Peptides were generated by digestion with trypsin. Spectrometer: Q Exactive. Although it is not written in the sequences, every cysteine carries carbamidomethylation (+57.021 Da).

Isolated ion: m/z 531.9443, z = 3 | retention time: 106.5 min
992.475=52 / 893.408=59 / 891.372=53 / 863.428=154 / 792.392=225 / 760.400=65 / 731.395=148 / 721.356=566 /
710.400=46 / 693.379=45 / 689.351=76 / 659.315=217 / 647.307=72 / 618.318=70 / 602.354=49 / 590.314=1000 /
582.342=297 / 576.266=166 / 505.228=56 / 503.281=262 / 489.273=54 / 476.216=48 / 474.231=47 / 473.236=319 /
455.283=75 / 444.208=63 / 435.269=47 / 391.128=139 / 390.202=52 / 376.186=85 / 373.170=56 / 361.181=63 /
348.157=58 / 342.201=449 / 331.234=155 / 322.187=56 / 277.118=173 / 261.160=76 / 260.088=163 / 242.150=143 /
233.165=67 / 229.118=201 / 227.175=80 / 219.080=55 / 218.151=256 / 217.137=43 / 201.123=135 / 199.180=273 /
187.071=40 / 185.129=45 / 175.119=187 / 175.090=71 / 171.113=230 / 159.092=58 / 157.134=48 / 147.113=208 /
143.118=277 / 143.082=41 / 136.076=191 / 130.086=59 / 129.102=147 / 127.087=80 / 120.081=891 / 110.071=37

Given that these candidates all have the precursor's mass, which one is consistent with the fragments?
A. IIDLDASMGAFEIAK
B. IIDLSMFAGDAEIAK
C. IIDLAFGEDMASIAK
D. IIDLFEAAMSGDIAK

Final answer: D, IIDLFEAAMSGDIAK. Matching b and y ions: 6 for A, 6 for B, 6 for C and 15 for D.

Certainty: secure
Assignments: Imm-F (120.081), y1-H2O (129.102), y1-NH3 (130.086), internal AA (143.082), y1 (147.113), internal IA-CO (157.134), internal IA (185.129), a2 (199.180), y2-NH3 (201.123), y2 (218.151), internal MS (219.080), b2 (227.175), internal ID (229.118), internal LF-CO (233.165), internal SGD (260.088), internal LF (261.160), internal FE (277.118), y3 (331.234), b3 (342.201), internal FEA (348.157), y7++ (361.181), internal SGDI (373.170), internal DLF (376.186), internal LFE (390.202), internal MSGD (391.128), b4 (455.283), internal IDLF (489.273), y5 (503.281), internal DLFE (505.228), y6 (590.314), b5 (602.354), y7 (721.356), b6 (731.395), y8 (792.392), y9 (863.428), y10 (992.475)